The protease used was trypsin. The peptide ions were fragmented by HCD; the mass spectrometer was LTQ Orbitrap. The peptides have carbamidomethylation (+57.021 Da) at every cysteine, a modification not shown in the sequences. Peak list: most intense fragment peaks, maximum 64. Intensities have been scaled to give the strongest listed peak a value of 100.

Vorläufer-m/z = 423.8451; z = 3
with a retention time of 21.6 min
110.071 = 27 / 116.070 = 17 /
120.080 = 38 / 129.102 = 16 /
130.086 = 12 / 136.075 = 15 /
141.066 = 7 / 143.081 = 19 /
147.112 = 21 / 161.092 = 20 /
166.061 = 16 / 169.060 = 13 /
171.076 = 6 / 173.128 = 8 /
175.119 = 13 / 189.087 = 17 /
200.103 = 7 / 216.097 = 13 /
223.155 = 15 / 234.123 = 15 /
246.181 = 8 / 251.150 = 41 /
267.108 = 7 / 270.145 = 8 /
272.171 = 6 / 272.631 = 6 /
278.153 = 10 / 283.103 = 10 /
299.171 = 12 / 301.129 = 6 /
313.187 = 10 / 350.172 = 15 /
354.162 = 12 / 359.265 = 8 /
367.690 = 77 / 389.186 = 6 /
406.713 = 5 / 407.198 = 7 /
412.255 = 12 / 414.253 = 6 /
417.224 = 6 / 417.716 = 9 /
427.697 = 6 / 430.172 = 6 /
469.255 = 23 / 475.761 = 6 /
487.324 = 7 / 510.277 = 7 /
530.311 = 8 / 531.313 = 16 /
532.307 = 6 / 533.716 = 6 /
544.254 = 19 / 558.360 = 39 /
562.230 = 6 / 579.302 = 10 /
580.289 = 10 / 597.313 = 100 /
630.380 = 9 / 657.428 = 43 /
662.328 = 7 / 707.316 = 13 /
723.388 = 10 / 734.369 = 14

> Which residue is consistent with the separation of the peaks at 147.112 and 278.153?
A difference of 131.041 is observed; it matches methionine (M), residue mass 131.040.

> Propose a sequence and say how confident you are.
EGNDFYHEMK (almost certain, 99%)

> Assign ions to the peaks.
110.07 = immonium H, 120.08 = immonium F, 129.10 = y1-H2O, 130.09 = y1-NH3, 136.08 = immonium Y, 147.11 = y1, 169.06 = b2-H2O, 272.63 = y4^2, 278.15 = y2, 283.10 = b3-H2O, 354.16 = y5^2, 389.19 = y3-H2O, 407.20 = y3, 427.70 = y6^2, 430.17 = int YHE, 533.72 = y8-NH3^2, 544.25 = y4, 562.23 = y9-NH3^2, 707.32 = y5
Looks chimeric with: STVAQLVK, 2+, precursor 423.26. Ions: 189.09 = b2, 246.18 = y2, 359.27 = y3, 487.32 = y4, 558.36 = y5, 657.43 = y6